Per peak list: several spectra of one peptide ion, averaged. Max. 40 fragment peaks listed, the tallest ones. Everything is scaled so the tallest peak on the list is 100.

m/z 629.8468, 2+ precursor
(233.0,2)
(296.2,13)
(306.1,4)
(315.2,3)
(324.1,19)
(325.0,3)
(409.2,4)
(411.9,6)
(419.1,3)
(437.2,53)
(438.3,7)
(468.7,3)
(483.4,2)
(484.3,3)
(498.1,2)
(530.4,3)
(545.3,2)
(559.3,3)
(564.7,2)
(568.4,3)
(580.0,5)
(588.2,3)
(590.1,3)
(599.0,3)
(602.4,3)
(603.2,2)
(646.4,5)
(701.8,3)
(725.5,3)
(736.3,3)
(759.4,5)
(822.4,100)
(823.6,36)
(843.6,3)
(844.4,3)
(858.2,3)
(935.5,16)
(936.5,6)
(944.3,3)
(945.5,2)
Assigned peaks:
  315.2 y3+ +PAK
  725.5 y7+
  822.4 y8+ +P
  411.9 y8++
  935.5 y9+ +I
  324.1 b2+ +C[Carbamidomethyl]Y
  437.2 b3+ +I
  843.6 b7+
  306.1 b2-H2O+
  419.1 b3-H2O+
  296.2 a2+
  409.2 a3+
  438.3 b3+ M+1
  823.6 y8+ M+1
  936.5 y9+ M+1
Leading candidate: C[Carbamidomethyl]YIPPVLTPAK (prob. 99%)
Mods: carbamidomethylation on C1 | Calculated monoisotopic mass: 1257.6791 Da | Bond coverage: 5 of 10 | Protein match: Uncharacterized carboxypeptidase C24C9.08 (SPAC24C9.08, O13968) | Species: Schizosaccharomyces pombe | Residues the ladder does not order: C1-Y2, P5-L7, P9-K11

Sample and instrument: The sample originates from Schizosaccharomyces pombe. The fragmentation method was CID. Low-resolution MS/MS; allow 0.5 m/z on fragment masses.